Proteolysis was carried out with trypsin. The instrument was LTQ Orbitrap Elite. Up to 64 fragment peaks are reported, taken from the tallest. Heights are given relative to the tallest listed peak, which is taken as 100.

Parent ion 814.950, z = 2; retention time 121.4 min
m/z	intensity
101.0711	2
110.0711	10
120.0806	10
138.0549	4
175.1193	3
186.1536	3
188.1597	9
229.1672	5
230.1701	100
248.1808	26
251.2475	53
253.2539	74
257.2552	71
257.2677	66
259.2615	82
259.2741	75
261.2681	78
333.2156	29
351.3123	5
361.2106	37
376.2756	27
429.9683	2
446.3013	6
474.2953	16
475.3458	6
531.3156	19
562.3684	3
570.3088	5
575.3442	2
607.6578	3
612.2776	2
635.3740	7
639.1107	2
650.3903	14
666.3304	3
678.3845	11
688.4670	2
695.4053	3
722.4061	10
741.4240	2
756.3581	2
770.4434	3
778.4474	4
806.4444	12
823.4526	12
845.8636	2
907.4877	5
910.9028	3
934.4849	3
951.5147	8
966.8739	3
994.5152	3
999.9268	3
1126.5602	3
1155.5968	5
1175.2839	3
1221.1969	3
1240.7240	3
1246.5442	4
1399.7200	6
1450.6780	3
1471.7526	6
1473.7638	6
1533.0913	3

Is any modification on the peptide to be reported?
Affirmative: a TMT 6/10/11-plex tag on the N-terminus, carbamidomethylation on C8 and a TMT 6/10/11-plex tag on K10.

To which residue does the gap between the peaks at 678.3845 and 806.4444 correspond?
Observed difference: 128.0599. Matching residue: glutamine (Q). Residue mass: 128.0586.

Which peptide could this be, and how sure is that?
[+229.1629]-MLGFQTSC[+57.0215]VK[+229.1629], 99%

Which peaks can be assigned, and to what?
101.07 immonium Q
120.08 immonium F
230.17 whole tag
333.22 a1
361.21 b1
376.28 y1
446.30 a2
474.30 b2
475.35 y2
531.32 b3
635.37 y3
650.39 a4
678.38 b4
722.41 y4
778.45 a5
806.44 b5
823.45 y5
907.49 b6
934.48 y6-NH3
951.51 y6
994.52 b7
1155.60 y8

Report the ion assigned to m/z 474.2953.
The ion observed at m/z 474.2953 is b2. It represents the first 2 residues (ML), charge 1+.

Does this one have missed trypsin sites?
Zero.

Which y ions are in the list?
y1, y2, y3, y4, y5, y6 and y8.

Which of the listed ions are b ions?
b1, b2, b3, b4, b5, b6 and b7.